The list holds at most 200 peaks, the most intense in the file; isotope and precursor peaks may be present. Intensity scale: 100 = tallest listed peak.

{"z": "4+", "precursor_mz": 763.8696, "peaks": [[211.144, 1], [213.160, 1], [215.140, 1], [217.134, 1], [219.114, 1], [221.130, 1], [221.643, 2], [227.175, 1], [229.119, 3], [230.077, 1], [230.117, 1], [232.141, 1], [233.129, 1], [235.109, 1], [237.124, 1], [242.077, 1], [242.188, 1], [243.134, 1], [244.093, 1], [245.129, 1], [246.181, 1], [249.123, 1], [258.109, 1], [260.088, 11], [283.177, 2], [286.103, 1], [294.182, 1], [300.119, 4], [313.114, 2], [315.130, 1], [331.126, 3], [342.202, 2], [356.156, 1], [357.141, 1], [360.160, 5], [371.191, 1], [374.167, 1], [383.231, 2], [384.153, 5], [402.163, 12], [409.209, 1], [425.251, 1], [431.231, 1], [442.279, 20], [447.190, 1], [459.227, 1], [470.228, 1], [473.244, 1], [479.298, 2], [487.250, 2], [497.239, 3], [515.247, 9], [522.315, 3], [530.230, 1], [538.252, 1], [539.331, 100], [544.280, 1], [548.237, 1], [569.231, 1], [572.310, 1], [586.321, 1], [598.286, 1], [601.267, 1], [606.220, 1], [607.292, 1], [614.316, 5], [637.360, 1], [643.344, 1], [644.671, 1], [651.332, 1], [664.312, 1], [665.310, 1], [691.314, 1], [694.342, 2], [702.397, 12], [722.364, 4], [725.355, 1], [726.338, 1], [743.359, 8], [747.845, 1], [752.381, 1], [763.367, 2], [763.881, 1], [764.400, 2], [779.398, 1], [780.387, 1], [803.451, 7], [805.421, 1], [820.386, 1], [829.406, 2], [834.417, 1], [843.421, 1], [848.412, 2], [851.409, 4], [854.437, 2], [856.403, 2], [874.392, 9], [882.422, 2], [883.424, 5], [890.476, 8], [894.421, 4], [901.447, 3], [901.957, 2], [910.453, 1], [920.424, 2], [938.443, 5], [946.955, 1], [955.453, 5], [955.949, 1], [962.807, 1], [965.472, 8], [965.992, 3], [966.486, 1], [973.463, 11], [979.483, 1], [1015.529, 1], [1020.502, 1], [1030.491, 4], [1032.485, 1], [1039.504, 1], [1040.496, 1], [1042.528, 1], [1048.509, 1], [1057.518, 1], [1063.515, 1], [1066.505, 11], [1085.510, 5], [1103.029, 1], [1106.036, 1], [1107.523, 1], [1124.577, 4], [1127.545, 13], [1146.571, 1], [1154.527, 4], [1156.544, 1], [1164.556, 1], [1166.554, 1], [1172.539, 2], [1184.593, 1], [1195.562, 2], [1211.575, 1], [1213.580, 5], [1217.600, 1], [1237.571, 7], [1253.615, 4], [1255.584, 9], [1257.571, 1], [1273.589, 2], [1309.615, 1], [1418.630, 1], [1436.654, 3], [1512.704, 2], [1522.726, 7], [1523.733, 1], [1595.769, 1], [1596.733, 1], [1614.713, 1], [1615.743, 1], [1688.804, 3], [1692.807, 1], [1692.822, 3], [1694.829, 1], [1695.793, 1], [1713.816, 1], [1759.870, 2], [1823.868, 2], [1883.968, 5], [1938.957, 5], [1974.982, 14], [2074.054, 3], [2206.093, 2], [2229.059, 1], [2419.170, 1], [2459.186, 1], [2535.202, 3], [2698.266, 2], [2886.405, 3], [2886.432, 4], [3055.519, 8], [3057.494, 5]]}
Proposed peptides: no reliable match
Measured neutral mass: 3051.449 Da

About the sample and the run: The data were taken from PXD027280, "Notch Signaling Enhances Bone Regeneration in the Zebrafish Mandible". The sample is from Danio rerio. Recorded for this sample: material: regenerating mandible tissue. Proteins were digested with trypsin. Instrument: Q Exactive HF. The software merged each recognised isotope cluster into one peak at charge 1.